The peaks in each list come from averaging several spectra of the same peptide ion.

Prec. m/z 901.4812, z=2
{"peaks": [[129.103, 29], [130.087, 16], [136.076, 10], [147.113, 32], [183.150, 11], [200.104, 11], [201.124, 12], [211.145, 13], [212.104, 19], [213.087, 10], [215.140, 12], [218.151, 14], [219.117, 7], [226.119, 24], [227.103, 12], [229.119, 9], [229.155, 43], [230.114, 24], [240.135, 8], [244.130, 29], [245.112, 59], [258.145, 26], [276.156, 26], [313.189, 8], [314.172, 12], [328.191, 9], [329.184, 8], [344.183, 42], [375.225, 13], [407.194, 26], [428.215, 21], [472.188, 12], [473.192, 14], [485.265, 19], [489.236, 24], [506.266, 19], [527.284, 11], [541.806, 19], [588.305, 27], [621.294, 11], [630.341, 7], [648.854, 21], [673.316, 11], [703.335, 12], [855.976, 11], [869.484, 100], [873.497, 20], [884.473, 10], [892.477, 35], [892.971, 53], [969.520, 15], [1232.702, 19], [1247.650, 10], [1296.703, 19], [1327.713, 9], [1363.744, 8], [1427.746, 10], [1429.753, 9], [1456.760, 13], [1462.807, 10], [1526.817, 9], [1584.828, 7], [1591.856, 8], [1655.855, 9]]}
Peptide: M(ox)VVRQPLELVDMVEK, probability 99%
Elemental formula: C78H136N20O24S2
Theoretical neutral mass: 1800.9478 Da
Protein match: Small ribosomal subunit protein uS9 (rpsI, P0A7X3)
Residues whose order the peaks leave open: M1-Q5, P6-E8
Marked peaks: 147.113 (y1), 276.156 (y2), 375.225 (y3), 506.266 (y4), 621.294 (y5), 630.341 (b5), 969.520 (b8), 485.265 (b8²⁺), 541.806 (b9²⁺), 1296.703 (b11), 648.854 (b11²⁺), 1427.746 (b12), 1526.817 (b13), 1655.855 (b14), 129.103 (y1-H2O), 130.087 (y1-NH3), 258.145 (y2-H2O), 489.236 (y4-NH3), 703.335 (y6-NH3), 1232.702 (b11-CH4SO), 1363.744 (b12-CH4SO), 1462.807 (b13-CH4SO), 1591.856 (b14-CH4SO), 219.117 (a2), 869.484 (parent-CH4SO²⁺), 892.477 (parent-H2O²⁺), 892.971 (parent-NH3²⁺), 328.191 (int(LVD))

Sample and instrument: Material from Escherichia coli was analysed. Peptides were fragmented with HCD.